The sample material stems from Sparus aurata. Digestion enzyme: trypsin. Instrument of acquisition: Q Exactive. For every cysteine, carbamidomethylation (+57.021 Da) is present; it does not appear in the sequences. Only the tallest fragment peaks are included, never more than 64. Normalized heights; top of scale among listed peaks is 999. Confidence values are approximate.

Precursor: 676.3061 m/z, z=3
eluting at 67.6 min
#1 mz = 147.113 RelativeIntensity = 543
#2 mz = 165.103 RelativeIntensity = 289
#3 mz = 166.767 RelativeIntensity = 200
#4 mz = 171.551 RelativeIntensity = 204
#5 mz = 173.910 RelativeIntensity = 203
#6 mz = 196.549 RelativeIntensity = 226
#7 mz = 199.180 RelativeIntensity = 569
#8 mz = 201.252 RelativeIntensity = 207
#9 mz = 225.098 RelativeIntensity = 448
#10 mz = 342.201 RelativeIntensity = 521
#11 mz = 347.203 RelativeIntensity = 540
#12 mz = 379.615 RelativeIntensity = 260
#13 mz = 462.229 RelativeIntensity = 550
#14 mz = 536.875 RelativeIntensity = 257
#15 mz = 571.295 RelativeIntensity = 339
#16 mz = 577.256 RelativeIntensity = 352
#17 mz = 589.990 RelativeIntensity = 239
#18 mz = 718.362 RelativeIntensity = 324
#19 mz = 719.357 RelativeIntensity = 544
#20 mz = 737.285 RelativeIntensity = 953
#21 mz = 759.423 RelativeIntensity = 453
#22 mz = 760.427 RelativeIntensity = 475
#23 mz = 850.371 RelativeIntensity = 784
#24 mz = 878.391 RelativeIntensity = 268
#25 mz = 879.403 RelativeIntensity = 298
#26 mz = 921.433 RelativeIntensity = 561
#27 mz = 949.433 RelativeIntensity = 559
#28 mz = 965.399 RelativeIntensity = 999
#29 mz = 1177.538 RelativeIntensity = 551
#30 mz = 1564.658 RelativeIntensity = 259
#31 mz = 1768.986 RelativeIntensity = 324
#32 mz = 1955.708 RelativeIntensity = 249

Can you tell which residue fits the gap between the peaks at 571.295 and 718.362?
The gap equals 147.067 and corresponds to phenylalanine (F), which has a residue mass of 147.068.

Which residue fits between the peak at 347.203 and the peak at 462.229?
Taking the difference yields 115.026, in agreement with aspartate (D), residue mass 115.027.

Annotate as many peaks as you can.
{"y8+": 965.399, "y6+": 737.285, "y7+": 850.371, "a9+": 921.433, "b9+": 949.433, "b11+": 1177.538, "y4+": 462.229, "y3+": 347.203, "internal IDI": 342.201, "y5+": 577.256, "b6+": 571.295, "b7+": 718.362, "b8+": 878.391}

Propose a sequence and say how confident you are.
  ARGQGTFCAIDICDDATR (99%)

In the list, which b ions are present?
b6, b7, b8, b9 and b11.

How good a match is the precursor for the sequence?
Theory gives m/z 676.3072; the error is then -1.6 ppm.